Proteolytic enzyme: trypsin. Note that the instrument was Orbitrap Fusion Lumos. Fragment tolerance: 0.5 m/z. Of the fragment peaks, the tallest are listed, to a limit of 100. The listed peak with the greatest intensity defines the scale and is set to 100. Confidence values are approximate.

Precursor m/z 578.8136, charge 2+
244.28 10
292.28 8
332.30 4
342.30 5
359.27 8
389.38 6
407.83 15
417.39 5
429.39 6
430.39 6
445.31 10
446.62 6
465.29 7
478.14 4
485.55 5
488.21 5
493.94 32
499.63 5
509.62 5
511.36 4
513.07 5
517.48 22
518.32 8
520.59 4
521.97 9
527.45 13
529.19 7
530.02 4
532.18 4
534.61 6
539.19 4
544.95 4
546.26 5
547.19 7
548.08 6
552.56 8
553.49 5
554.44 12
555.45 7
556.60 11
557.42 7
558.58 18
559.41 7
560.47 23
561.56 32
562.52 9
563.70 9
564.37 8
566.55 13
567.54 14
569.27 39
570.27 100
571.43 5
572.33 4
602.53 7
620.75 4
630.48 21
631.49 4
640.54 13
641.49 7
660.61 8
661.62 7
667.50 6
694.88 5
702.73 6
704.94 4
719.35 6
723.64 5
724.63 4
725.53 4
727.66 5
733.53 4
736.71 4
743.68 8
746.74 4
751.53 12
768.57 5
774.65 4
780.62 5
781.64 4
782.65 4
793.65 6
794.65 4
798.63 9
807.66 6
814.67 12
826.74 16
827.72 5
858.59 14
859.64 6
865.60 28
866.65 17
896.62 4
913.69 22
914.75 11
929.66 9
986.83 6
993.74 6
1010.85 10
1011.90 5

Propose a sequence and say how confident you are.
VAQDLISADPK (prob. 0.99)

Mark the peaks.
* 244.28 = y2
* 342.30 = y3-17
* 359.27 = y3
* 493.94 = y9(2+)
* 517.48 = y5
* 518.32 = y5 13C
* 527.45 = b5
* 570.27 = precursor-18(2+)
* 630.48 = y6
* 631.49 = y6 13C
* 640.54 = b6
* 743.68 = y7
* 780.62 = b8-18
* 798.63 = b8
* 858.59 = y8
* 859.64 = y8 13C
* 896.62 = b9-17
* 913.69 = b9
* 914.75 = b9 13C

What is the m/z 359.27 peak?
Ion y3 is the peak at m/z 359.27: the last 3 residues (DPK), charge 1+.

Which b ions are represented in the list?
b5, b6, b8 and b9.

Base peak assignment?
The ion at m/z 570.27 is precursor-18(2+), corresponding to the whole peptide after loss of water.

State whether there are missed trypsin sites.
Missed cleavages: none.